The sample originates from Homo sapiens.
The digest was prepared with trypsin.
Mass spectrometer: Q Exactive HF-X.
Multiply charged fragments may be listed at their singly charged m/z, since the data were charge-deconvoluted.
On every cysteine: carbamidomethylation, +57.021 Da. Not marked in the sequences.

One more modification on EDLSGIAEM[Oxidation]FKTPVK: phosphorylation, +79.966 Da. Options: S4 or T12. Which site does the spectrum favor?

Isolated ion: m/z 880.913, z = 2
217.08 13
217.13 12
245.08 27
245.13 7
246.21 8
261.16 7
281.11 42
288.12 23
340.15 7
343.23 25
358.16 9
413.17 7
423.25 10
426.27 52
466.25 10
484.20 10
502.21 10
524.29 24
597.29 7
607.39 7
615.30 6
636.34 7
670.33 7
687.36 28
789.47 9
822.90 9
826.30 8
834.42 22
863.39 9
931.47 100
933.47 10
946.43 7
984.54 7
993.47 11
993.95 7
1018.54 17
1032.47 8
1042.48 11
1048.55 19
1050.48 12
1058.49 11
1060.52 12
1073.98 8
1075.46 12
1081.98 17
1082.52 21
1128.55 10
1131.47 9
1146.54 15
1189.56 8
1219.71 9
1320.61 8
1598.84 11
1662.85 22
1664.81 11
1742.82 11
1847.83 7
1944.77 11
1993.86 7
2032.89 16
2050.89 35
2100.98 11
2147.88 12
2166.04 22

Ion evidence (b_5 at 502.21, y_7 at 946.43 and y_9 at 1146.54) fits T12, not S4. T12 is the modified position, so the peptide reads EDLSGIAEM[Oxidation]FKT[Phospho]PVK.

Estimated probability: 99%
Peak assignments: 343.23 [y_3 +PVK] | 946.43 [y_7] | 1146.54 [y_9 +AE] | 245.08 [b_2 +ED] | 358.16 [b_3 +L] | 502.21 [b_5 +SG] | 615.30 [b_6 +I] | 426.27 [y_4-H3PO4] | 1048.55 [y_9-H3PO4] | 340.15 [b_3-H2O] | 484.20 [b_5-H2O] | 597.29 [b_6-H2O] | 1320.61 [b_12-H3PO4] | 217.08 [a_2]